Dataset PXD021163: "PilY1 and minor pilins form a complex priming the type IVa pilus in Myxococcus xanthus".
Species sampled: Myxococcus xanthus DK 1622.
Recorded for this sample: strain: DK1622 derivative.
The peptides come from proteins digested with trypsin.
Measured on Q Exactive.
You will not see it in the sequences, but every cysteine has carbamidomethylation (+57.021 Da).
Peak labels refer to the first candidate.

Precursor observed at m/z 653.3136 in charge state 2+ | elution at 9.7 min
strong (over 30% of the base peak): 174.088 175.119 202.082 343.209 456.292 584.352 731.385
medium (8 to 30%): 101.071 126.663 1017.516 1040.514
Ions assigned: 175.119 [y1+]; 343.209 [y3+]; 456.292 [y4+]; 584.352 [y6+]; 731.385 [y7+]; 1017.516 [y10+]; 202.082 [b2+]; 174.088 [a2+]; 101.071 [Q immonium]
Sequences that fit: {"NSSSAQM[Oxidation]GALPAR": "99%"}
Modifications: oxidation on M7
Molecular formula: C51H88N18O20S
Calculated mass: 1304.6143 Da
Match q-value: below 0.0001
Measured neutral mass: 1304.613 Da
Order not fixed by the main ion series: N1-S2, S4-Q6, G8-A9, P11-A12